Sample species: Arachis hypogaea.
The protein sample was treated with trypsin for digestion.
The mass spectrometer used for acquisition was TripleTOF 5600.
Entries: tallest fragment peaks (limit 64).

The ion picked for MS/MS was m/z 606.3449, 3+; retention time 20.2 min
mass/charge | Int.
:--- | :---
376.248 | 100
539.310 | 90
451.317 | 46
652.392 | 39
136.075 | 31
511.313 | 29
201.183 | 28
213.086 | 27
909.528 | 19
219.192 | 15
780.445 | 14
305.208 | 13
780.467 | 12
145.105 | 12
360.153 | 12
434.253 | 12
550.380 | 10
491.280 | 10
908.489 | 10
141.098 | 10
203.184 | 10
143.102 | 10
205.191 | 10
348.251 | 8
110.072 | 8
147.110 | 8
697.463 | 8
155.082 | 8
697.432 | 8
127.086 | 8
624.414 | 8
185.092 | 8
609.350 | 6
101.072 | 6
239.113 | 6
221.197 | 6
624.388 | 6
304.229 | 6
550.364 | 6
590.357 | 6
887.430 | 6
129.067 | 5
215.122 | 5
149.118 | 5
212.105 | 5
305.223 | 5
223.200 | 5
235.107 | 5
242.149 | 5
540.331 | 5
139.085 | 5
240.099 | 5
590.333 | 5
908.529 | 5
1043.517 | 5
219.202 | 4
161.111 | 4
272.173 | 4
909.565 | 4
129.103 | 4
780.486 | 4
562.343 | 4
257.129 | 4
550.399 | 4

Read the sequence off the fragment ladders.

In neutral form, the 3+ precursor at m/z 606.3449 has a mass of 1816.013 Da.

With water plus a proton (19.018) as the starting point, the y ladder from the C-terminus reads:
y1 451.317: +432.299 = K(+304.21)
y2 550.380: +99.063 = V
y(n) 909.528: +359.148 = an open gap
From the last y ion to the intact peptide (MH+): 907.49 = an open gap

b series, reading in from the N-terminus, initial value a proton (1.007):
b1 376.248: +375.241 = A with the terminal +304.21
b2 539.310: +163.062 = Y
b3 652.392: +113.082 = L/I
b4 780.445: +128.053 = Q

The complement of y 909.528 lies 128.05 from b 780.445: Q

Sequence with mass gaps: (itraq8)-AYLQQ<gap 359.148>VK(itraq8). Read L as L or I.

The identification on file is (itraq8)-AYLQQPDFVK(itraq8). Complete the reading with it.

- PDF: calculated 359.148, observed 359.148
Whole peptide: calculated 1816.034 Da, measured 1816.013.

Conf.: 99%
Ions assigned:
m/z 451.32: y1
m/z 550.38: y2
m/z 909.53: y5
m/z 376.25: b1
m/z 539.31: b2
m/z 652.39: b3
m/z 780.45: b4
m/z 348.25: a1
m/z 511.31: a2
m/z 185.09: internal PD-CO
m/z 213.09: internal PD
m/z 242.15: internal LQ
m/z 360.15: internal PDF
m/z 101.07: imm. Q
m/z 136.08: imm. Y